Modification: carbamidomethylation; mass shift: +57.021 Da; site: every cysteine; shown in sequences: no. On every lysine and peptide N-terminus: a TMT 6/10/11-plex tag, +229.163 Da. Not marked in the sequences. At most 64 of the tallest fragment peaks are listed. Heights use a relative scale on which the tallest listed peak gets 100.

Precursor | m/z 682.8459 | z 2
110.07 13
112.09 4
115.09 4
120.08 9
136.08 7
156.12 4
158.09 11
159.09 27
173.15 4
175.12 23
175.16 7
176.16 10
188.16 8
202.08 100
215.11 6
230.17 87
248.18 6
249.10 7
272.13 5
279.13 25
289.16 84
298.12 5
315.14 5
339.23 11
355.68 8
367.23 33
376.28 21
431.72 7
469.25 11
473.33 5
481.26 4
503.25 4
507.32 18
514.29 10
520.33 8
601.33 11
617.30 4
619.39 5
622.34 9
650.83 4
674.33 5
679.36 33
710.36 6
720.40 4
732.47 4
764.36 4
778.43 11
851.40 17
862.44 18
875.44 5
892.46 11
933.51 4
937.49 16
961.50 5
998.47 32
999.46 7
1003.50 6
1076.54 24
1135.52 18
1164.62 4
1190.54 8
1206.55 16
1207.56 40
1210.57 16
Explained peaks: y1 (175.12); y3 (289.16); y5 (503.25); y6 (617.30); y7 (764.36); y8 (851.40); y9 (998.47); b1 (367.23); b2 (514.29); b3 (601.33); b5 (862.44); b5^2+ (431.72); b6 (961.50); b6^2+ (481.26); b7 (1076.54); y1-NH3 (158.09); y2-NH3 (215.11); y3-NH3 (272.13); a1 (339.23); a6 (933.51); precursor-NH3^2+ (674.33); immonium H (110.07); immonium R-NH3 (112.09); immonium F (120.08); tag ion (230.17)
Putative peptide: HFSFNVDGGR (0.99)
Molecular formula: C58[13C]4H90N17[15N]O17; Calculated mass: 1363.6836 Da; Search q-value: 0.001

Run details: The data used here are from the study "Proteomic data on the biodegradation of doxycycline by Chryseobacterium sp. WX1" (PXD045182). This sample is of Chryseobacterium sp. P567 origin. Recorded for this sample: strain: WX1; material: cells; time: 24 h; medium: doxycycline degradation medium. The digesting enzyme was trypsin. Spectra were acquired by HCD fragmentation; the instrument was Orbitrap Exploris 480.